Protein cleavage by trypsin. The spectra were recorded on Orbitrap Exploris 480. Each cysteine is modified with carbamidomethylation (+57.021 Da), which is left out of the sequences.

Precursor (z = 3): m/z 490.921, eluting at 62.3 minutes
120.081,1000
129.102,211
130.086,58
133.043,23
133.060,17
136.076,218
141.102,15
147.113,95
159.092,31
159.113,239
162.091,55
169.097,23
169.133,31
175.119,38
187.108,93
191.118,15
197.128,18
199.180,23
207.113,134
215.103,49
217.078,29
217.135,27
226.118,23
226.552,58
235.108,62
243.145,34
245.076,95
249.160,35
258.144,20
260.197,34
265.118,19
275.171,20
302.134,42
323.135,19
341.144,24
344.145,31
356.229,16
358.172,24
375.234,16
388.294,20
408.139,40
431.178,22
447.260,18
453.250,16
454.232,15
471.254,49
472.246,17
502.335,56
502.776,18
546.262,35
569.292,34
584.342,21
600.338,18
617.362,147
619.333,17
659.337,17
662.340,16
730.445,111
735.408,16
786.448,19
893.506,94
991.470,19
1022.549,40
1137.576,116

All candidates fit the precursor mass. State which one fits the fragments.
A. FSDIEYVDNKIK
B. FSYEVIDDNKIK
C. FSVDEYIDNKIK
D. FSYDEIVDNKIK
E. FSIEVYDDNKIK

Final answer: C, FSVDEYIDNKIK. The matched b and y ions number 7 for A, 7 for B, 13 for C, 7 for D and 7 for E.

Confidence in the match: 99%
Marked peaks: 147.11 (y1) | 260.20 (y2) | 388.29 (y3) | 502.34 (y4) | 617.36 (y5) | 730.45 (y6) | 893.51 (y7) | 447.26 (y7++) | 1022.55 (y8) | 1137.58 (y9) | 569.29 (y9++) | 662.34 (y11++) | 235.11 (b2) | 129.10 (y1-H2O) | 130.09 (y1-NH3) | 600.34 (y5-NH3) | 502.78 (y8-H2O++) | 207.11 (a2) | 159.11 (internal-SV-CO) | 169.10 (internal-SV-H2O) | 187.11 (internal-SV) | 215.10 (internal-VD) | 243.15 (internal-NK) | 245.08 (internal-DE) | 302.13 (internal-SVD) | 344.15 (internal-VDE) | 356.23 (internal-NKI) | 358.17 (internal-DNK) | 408.14 (internal-DEY) | 431.18 (internal-SVDE) | 471.25 (internal-IDNK) | 120.08 (imm F) | 136.08 (imm Y)